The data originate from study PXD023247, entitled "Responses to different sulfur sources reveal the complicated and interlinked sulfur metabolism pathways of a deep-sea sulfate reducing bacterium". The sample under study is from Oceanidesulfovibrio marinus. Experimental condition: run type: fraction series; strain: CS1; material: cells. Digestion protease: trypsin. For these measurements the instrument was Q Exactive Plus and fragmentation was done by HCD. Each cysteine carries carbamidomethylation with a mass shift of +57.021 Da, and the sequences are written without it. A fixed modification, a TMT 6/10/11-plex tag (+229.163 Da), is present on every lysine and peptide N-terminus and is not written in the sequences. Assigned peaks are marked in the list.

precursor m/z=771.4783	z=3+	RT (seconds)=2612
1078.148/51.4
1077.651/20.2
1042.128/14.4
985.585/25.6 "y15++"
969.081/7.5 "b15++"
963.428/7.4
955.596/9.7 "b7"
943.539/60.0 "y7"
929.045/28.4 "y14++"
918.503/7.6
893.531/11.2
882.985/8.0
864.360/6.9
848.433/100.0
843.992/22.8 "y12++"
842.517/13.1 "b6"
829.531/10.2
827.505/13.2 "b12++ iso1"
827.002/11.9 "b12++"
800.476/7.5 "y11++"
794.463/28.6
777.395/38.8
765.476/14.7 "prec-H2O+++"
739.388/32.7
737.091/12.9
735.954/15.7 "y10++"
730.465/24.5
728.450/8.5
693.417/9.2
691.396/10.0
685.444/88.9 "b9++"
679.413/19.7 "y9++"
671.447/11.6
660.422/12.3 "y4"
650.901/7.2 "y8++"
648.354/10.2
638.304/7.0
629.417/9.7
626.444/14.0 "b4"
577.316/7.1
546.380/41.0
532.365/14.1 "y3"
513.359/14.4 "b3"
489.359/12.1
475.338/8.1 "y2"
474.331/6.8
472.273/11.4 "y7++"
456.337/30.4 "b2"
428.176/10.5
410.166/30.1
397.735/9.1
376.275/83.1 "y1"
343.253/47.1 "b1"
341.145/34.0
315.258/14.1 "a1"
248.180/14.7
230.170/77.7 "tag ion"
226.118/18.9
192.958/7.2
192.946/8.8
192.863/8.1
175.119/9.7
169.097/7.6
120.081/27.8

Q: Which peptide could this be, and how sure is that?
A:
* LLGISEIGKPGEQGVK - 0.99
Probable co-eluting peptide: EAFAEAPQDSFVTM(+15.99)GIK/3 at m/z 772.41, with y2 489.359, y3 546.380, b3 577.316, b4 648.354, y4 693.417, b5 777.395, y5 794.463, b6 848.433, y6 893.531